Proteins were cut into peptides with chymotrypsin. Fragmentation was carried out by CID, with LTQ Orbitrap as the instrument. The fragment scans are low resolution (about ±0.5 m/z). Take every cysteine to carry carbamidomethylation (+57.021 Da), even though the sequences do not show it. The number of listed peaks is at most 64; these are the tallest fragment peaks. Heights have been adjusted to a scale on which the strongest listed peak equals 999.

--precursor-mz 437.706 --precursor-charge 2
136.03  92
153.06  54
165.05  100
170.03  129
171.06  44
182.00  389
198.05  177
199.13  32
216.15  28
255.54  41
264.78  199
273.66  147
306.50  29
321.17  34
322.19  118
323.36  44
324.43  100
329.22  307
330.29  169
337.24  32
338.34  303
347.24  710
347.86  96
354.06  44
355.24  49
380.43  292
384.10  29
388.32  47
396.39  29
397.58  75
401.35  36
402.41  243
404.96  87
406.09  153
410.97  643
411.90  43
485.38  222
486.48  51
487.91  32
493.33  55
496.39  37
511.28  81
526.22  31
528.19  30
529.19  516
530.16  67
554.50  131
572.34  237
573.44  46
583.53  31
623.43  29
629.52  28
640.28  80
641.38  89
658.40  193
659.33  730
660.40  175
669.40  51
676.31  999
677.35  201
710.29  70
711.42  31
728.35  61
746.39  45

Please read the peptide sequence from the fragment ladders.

Precursor (2+) at m/z 437.706: neutral mass 873.397 Da.

The y ions, taken from the C-terminus, build up from water plus a proton (19.018):
y1 182.00: +162.98 = Y
y2 329.22: +147.22 = F
y3 485.38: +156.16 = R
y4 572.34: +86.96 = S
y5 659.33: +86.99 = S
y6 746.39: +87.06 = S
Gap from the last y ion to MH+: 128.01 = K/Q

The spectrum is assigned to QSSSRFY, calculated mass 873.398 Da. The steps do not tell K from Q, so the letters chosen there are not shown by the ladders.

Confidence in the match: 99%
Labelled peaks: y1 182.00; y2 329.22; y3 485.38; y4 572.34; y5 659.33; y6 746.39; b2 216.15; b5^2+ 273.66; b6^2+ 347.24; y5-18 641.38; y6-18 728.35; b2-18 198.05; b6-17 676.31; Y immonium 136.03; y3 13C 486.48; y4 13C 573.44; y5 13C 660.40; b6-17 13C 677.35